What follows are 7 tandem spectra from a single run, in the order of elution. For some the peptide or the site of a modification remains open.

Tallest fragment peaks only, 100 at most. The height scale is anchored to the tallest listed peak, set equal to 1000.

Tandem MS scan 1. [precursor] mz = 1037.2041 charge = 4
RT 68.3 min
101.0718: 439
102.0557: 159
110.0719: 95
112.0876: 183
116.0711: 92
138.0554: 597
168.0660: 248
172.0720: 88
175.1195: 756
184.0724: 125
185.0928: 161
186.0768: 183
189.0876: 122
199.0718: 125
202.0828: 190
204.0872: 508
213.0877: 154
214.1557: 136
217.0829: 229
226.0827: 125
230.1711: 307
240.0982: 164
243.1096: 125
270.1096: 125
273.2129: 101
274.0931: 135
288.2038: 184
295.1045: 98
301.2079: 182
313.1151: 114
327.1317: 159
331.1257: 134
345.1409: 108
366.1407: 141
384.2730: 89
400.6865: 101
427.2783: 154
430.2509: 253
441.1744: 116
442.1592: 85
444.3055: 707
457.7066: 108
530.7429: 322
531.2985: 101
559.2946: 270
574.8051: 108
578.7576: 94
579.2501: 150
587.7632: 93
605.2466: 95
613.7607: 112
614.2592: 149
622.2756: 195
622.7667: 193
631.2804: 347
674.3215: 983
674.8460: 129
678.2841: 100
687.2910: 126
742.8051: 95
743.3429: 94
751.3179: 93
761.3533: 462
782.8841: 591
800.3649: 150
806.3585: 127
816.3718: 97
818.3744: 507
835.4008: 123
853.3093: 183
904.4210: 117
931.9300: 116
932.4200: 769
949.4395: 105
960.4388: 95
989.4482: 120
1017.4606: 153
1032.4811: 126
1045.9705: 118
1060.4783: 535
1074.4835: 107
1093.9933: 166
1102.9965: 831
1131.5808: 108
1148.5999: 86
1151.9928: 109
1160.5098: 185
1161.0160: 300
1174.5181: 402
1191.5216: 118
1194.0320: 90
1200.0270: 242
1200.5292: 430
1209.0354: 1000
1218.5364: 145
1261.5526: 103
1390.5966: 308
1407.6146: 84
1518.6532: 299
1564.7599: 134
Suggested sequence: (tmt)-AEEDSGNQNSEQIPDGGGGGGGGS(ph)DSEAESSQSSLDLRR (0.98)
Share of listed intensity explained: 66%
Peak labels:
101.0718	imm Q
102.0557	imm E
112.0876	imm R-NH3
172.0720	int(GN)
175.1195	y1
184.0724	int(NS-H2O)
185.0928	int(PD-CO)
189.0876	int(SE-CO)
199.0718	int(SE-H2O)
202.0828	int(NS)
213.0877	int(PD)
217.0829	int(SE)
230.1711	cleaved tag
243.1096	int(NQ)
270.1096	int(PDG)
273.2129	a1
301.2079	b1
313.1151	int(NSE-H2O)
327.1317	int(PDGG)
331.1257	int(NSE)
345.1409	int(SEQ)
427.2783	y3-NH3
430.2509	b2
441.1744	int(PDGGGG)
444.3055	y3
559.2946	b3
574.8051	y10 2+
674.3215	b4
674.8460	y12 2+
743.3429	b5-H2O
761.3533	b5
782.8841	y14 2+
800.3649	b6-H2O
818.3744	b6
904.4210	a7
931.9300	y18-H3PO4 2+
932.4200	b7
960.4388	y19-H3PO4 2+
1017.4606	y21-H3PO4 2+
1032.4811	a8
1045.9705	y22-H3PO4 2+
1060.4783	b8
1074.4835	y23-H3PO4 2+
1102.9965	y24-H3PO4 2+
1131.5808	y10-NH3
1148.5999	y10
1151.9928	y24 2+
1160.5098	y25-H3PO4 2+
1161.0160	y25-H3PO4 2+ isotope
1174.5181	b9
1209.0354	y26-H3PO4 2+
1261.5526	b10
1390.5966	b11
1518.6532	b12
1564.7599	y14

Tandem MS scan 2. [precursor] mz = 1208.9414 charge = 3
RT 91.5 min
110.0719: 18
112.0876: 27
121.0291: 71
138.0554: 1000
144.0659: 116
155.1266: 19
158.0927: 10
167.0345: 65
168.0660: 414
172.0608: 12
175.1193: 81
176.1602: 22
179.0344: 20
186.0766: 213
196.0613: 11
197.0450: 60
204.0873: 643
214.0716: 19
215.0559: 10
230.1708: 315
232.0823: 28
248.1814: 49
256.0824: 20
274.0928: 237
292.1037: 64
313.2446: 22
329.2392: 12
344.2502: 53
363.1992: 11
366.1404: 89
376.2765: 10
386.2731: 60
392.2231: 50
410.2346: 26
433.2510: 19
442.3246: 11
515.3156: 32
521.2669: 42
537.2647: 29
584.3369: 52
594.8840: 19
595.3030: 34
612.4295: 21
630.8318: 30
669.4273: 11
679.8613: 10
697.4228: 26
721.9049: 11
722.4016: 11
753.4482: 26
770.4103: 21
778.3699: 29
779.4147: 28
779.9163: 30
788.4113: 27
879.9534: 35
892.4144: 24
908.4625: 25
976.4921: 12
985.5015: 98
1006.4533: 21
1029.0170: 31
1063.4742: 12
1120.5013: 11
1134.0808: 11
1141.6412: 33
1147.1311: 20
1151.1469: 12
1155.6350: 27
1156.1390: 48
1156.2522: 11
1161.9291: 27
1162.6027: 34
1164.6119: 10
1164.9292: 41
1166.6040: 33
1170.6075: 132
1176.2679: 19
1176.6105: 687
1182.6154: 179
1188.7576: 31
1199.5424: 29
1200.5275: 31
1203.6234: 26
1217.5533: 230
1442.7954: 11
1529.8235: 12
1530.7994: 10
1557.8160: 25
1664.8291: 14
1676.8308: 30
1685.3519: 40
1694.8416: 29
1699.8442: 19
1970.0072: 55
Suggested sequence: (tmt)-RES(ph)LTSFGNGPLSPGGPSK(tmt)PGGGGGGPGSSSTSR (0.75) or (tmt)-RESLTS(ph)FGNGPLSPGGPSK(tmt)PGGGGGGPGSSSTSR (0.15) or (tmt)-RESLT(ph)SFGNGPLSPGGPSK(tmt)PGGGGGGPGSSSTSR (0.10)
Peak labels, assuming the first:
112.0876	imm R-NH3
158.0927	y1-NH3
175.1193	y1
230.1708	cleaved tag
363.1992	y3
386.2731	b1
515.3156	b2
537.2647	y5
584.3369	b3-H3PO4
630.8318	b10-H3PO4 2+
697.4228	b4-H3PO4
778.3699	y8
779.4147	b13-H3PO4 2+
779.9163	b13-H3PO4 2+ isotope
879.9534	y18 2+
892.4144	y10
908.4625	y19 2+
976.4921	y21-H2O 2+
985.5015	y21 2+
1006.4533	y12
1029.0170	y22 2+
1063.4742	y13
1120.5013	y14
1134.0808	y24 2+
1155.6350	b19-H3PO4 2+
1156.1390	b19-H3PO4 2+ isotope
1162.6027	y25 2+
1176.2679	precursor-H3PO4 3+
1199.5424	y15-H2O
1200.5275	y15-NH3
1217.5533	y15
1557.8160	b13-H3PO4
1970.0072	y21

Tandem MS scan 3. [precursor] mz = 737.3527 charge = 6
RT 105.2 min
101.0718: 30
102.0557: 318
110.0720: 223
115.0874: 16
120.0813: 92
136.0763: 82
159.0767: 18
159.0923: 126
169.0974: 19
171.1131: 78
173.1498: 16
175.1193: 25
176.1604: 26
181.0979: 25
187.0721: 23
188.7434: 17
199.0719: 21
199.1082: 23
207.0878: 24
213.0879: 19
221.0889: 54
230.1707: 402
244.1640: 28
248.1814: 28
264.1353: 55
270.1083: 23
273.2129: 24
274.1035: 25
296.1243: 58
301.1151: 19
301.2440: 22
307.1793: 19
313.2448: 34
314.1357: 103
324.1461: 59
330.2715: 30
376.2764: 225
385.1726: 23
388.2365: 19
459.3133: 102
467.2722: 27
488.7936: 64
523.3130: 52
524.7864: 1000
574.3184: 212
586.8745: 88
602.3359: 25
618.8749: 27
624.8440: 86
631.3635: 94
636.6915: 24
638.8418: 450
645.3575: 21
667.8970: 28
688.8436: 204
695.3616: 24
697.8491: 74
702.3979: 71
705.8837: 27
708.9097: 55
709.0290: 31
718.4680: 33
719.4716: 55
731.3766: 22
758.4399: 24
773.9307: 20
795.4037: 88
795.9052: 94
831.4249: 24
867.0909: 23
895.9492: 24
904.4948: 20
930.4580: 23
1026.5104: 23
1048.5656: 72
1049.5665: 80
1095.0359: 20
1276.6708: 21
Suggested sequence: (tmt)-REFITGDVEPTDAESAWHS(ph)ENEEEDK(tmt)LAGDM(ox)K(tmt) (0.50) or (tmt)-REFITGDVEPTDAES(ph)AWHSENEEEDK(tmt)LAGDM(ox)K(tmt) (0.35) or anything else (0.15)
Peak labels, assuming the first:
102.0557	imm E
110.0720	imm H
120.0813	imm F
159.0767	int(TG)
159.0923	imm W
171.1131	int(PT-CO)
181.0979	int(PT-H2O)
187.0721	int(DA)
199.1082	int(PT)
230.1707	cleaved tag
274.1035	int(TGD)
296.1243	int(PTD-H2O)
314.1357	int(PTD)
324.1461	int(WH)
376.2764	y1
385.1726	int(PTDA)
388.2365	b4 2+
459.3133	y2-CH4SO
467.2722	b6 2+
523.3130	y2
524.7864	b7 2+
574.3184	b8 2+
586.8745	y7-CH4SO 2+
602.3359	int(EDK(tmt))
618.8749	y7 2+
631.3635	y4-CH4SO
638.8418	b9 2+
645.3575	b3-NH3
695.3616	y4
702.3979	y5-CH4SO
731.3766	int(EEDK(tmt))
758.4399	b4-NH3
795.4037	b12 2+
795.9052	b12 2+ isotope
1048.5656	b7
1049.5665	b7 isotope
1276.6708	b9

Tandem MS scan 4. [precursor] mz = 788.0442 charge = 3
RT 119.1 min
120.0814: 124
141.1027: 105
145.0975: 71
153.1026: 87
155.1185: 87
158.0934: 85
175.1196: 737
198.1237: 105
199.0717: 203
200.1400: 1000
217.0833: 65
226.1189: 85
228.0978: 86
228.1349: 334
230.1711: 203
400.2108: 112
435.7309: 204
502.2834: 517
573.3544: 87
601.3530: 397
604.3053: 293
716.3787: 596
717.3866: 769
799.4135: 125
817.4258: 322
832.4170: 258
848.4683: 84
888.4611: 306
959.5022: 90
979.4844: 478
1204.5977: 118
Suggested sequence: (tmt)-GTGGVDTAATGS(ph)VFDISNLDR (0.75) or (tmt)-GTGGVDTAAT(ph)GSVFDISNLDR (0.20)
Peak labels, assuming the first:
120.0814	imm F
158.0934	y1-NH3
175.1196	y1
199.0717	int(DT-H2O)
200.1400	int(NL-CO)
217.0833	int(DT)
228.1349	int(NL)
230.1711	cleaved tag
502.2834	b4
573.3544	a5
601.3530	b5
604.3053	y5
716.3787	b6
717.3866	y6
799.4135	b7-H2O
817.4258	b7
832.4170	y7
888.4611	b8
959.5022	b9
979.4844	y8
1204.5977	y11-H3PO4

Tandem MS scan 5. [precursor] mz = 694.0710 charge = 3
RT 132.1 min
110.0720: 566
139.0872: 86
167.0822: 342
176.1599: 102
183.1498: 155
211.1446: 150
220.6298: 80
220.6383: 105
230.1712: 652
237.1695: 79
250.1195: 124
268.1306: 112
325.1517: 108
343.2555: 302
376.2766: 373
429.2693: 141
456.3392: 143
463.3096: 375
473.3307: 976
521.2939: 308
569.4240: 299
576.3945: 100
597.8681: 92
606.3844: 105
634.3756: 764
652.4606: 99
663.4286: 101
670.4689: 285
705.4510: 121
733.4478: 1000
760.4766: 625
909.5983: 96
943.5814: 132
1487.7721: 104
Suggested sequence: (tmt)-GYALVPIIVSPST(ph)PK(tmt) (0.40) or (tmt)-GYALVPIIVS(ph)PSTPK(tmt) (0.35) or (tmt)-GYALVPIIVSPS(ph)TPK(tmt) (0.15)
Peak labels, assuming the first:
230.1712	cleaved tag
237.1695	y2 2+
376.2766	y1
473.3307	y2
521.2939	b3
606.3844	a4
634.3756	b4
705.4510	a5
733.4478	b5
943.5814	b7

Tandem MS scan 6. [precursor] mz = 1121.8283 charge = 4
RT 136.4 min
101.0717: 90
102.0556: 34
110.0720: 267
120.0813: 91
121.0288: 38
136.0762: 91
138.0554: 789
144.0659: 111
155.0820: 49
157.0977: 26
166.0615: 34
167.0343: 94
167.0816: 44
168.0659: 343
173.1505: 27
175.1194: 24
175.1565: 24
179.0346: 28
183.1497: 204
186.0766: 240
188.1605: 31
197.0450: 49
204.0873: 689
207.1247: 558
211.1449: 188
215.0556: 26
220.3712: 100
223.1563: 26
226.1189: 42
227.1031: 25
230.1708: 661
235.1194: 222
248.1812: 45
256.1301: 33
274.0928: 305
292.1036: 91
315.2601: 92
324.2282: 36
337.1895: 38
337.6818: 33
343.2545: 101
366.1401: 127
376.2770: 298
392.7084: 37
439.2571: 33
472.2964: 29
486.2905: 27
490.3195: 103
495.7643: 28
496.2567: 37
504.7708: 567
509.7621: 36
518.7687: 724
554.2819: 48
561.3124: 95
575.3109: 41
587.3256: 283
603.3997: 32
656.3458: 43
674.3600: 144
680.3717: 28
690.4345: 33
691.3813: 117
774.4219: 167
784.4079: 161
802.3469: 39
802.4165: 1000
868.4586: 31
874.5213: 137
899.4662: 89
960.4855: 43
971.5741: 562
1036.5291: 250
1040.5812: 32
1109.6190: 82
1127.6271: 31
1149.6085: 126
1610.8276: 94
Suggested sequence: (tmt)-IEDSQPHIPLIDDTDLEEDAALK(tmt)QNSS(ph)PPSSLNK(tmt) (0.70) or (tmt)-IEDSQPHIPLIDDTDLEEDAALK(tmt)QNS(ph)SPPSSLNK(tmt) (0.15) or (tmt)-IEDSQPHIPLIDDT(ph)DLEEDAALK(tmt)QNSSPPSSLNK(tmt) (0.10)
Peak labels, assuming the first:
101.0717	imm Q
102.0556	imm E
110.0720	imm H
183.1497	int(IP-CO)
207.1247	int(PH-CO)
211.1449	int(IP)
226.1189	int(QP)
230.1708	cleaved tag
235.1194	int(PH)
315.2601	a1
324.2282	int(IPL)
343.2545	b1
376.2770	y1
439.2571	int(PLID)
472.2964	b2
486.2905	y7 2+
490.3195	y2
509.7621	b7-H2O 2+
518.7687	b7 2+
554.2819	int(PLIDD)
575.3109	b8 2+
587.3256	b3
603.3997	y3
656.3458	b4-H2O
674.3600	b4
680.3717	b10 2+
690.4345	y4
774.4219	a5
784.4079	b5-H2O
802.4165	b5
874.5213	y6
899.4662	b6
971.5741	y7
1036.5291	b7
1127.6271	y9-H3PO4
1149.6085	b8
1610.8276	y25-H2O 2+

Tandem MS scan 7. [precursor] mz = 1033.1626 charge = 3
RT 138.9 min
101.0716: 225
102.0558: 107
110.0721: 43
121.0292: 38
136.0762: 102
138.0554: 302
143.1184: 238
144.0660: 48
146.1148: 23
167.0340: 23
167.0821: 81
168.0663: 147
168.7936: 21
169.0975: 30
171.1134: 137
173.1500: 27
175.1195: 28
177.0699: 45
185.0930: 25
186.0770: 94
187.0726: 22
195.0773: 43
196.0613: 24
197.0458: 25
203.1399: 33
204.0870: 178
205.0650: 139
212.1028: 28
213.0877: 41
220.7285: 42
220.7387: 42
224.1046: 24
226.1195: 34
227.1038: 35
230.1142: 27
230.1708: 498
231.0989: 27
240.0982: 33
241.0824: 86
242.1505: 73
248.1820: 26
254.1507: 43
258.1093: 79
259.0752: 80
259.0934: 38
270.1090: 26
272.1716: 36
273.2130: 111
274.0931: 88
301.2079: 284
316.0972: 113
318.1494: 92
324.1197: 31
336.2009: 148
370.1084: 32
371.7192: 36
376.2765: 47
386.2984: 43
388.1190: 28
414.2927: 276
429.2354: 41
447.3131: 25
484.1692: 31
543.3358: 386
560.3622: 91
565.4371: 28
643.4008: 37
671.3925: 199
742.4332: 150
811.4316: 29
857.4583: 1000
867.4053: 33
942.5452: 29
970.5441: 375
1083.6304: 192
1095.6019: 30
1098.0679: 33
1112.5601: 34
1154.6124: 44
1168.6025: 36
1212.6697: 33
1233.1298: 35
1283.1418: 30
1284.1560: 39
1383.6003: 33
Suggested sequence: (tmt)-AIEQADLLQEEDES(ph)PRSVLEEM(ox)GLA (0.55) or (tmt)-AIEQADLLQEEDESPRS(ph)VLEEM(ox)GLA (0.35)
Peak labels, assuming the first:
101.0716	imm Q
102.0558	imm E
203.1399	y2
230.1708	cleaved tag
242.1505	y3-H2O
273.2130	a1
301.2079	b1
318.1494	int(M(ox)GL)
386.2984	a2
414.2927	b2
429.2354	int(SVLE)
543.3358	b3
643.4008	a4
671.3925	b4
742.4332	b5
857.4583	b6
942.5452	a7
970.5441	b7
1083.6304	b8

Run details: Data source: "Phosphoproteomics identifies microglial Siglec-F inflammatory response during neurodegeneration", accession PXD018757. The sample originates from Mus musculus. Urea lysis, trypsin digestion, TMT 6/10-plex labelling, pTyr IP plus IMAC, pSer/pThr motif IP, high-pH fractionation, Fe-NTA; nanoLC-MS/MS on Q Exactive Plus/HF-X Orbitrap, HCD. Recorded for this sample: method: TMT labelled, phosphopeptide enrichment, LC-MS/MS. Protease for the digest: trypsin. The spectra were recorded with HCD fragmentation.